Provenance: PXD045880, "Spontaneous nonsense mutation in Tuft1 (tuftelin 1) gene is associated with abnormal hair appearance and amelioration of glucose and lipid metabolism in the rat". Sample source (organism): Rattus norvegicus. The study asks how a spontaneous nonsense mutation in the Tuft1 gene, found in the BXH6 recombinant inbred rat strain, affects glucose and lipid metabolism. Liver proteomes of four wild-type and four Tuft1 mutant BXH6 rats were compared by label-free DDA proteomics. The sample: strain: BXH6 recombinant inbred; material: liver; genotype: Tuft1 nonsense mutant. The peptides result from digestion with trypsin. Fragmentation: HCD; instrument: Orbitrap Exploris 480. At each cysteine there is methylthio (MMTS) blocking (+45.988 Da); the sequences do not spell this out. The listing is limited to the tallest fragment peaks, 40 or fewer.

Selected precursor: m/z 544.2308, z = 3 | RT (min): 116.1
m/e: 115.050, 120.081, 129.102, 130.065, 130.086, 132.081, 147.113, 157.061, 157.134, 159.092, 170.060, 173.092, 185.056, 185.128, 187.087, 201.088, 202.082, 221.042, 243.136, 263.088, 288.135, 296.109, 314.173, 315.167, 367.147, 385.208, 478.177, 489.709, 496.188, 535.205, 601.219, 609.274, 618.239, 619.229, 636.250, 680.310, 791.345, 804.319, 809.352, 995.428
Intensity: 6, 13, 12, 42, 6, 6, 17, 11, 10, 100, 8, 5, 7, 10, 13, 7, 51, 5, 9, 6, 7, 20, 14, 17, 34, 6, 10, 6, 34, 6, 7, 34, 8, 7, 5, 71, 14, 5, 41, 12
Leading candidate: SNLCATWEALEACK 0.99
Mods: only the fixed ones; Chemical formula: C67H107N17O22S4; Explained intensity: 84%; Cleavages seen: 11 of 13; Organism: Rattus norvegicus; Measured neutral mass: 1629.671 Da; Order not fixed by the main ion series: S1-N2, C4-A5
Annotated peaks: 129.102 -> y1-H2O, 130.086 -> y1-NH3, 147.113 -> y1, 157.134 -> internal-AL-CO, 159.092 -> imm. W, 173.092 -> internal-AT, 185.056 -> b2-NH3, 185.128 -> internal-AL, 201.088 -> internal-EA, 202.082 -> b2, 221.042 -> internal-CA, 243.136 -> internal-LE, 263.088 -> internal-LC, 288.135 -> internal-TW, 296.109 -> y2, 314.173 -> internal-EAL, 315.167 -> b3, 367.147 -> y3, 385.208 -> internal-ALEA, 478.177 -> y4-H2O, 489.709 -> y8-NH3²⁺, 496.188 -> y4, 535.205 -> b5, 609.274 -> y5, 618.239 -> b6-H2O, 636.250 -> b6, 680.310 -> y6, 791.345 -> y7-H2O, 804.319 -> b7-H2O, 809.352 -> y7, 995.428 -> y8